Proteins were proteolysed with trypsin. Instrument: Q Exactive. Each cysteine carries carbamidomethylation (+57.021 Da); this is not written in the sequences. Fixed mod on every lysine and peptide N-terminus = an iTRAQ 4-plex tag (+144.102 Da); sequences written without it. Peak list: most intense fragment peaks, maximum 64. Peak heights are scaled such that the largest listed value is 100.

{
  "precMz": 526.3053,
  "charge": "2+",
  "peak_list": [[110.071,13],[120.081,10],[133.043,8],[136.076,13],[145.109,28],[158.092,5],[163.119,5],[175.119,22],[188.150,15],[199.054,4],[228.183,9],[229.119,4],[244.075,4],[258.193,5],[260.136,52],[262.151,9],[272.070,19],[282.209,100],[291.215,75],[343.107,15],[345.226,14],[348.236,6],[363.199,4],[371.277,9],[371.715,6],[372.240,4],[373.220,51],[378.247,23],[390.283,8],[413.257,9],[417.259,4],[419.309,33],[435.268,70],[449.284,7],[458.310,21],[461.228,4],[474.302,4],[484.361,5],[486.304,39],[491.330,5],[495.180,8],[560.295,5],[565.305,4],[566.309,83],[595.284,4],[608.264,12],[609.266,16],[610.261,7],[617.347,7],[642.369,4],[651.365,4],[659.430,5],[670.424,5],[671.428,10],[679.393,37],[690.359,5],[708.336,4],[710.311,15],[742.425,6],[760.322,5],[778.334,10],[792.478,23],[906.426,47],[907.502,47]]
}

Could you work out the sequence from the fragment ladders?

In neutral form, the 2+ precursor at m/z 526.3053 has a mass of 1050.596 Da.

y-ion ladder, read starting at the C-terminus, from H2O plus a proton (19.018):
y1 291.215: +272.197 = K(+144.10)
y2 378.247: +87.032 = S
y3 435.268: +57.021 = G
y4 566.309: +131.041 = M
y5 679.393: +113.084 = L/I
y6 792.478: +113.085 = L/I
Subtracting the last y ion from MH+: 259.13 = D with the terminal +144.10

b ions in order from the N-terminus, measured from a proton (1.007):
b1 260.136: +259.129 = D with the terminal +144.10
b2 373.220: +113.084 = L/I
b3 486.304: +113.084 = L/I
b4 617.347: +131.043 = M
Beyond the last b ion, up to the whole peptide (MH+, less water): 416.25 = a gap that this step does not resolve

The peptide that matches is DLLMGSK, with a calculated mass of 1050.599 Da. Telling L from I takes more than these masses.

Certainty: 99%
Fragment assignments:
mz,ion
566.31,y4
291.22,y1
435.27,y3
260.14,b1
373.22,b2
486.30,b3
679.39,y5
145.11,cleaved tag
792.48,y6
378.25,y2
458.31,a3
345.23,a2
617.35,b4
417.26,y3-H2O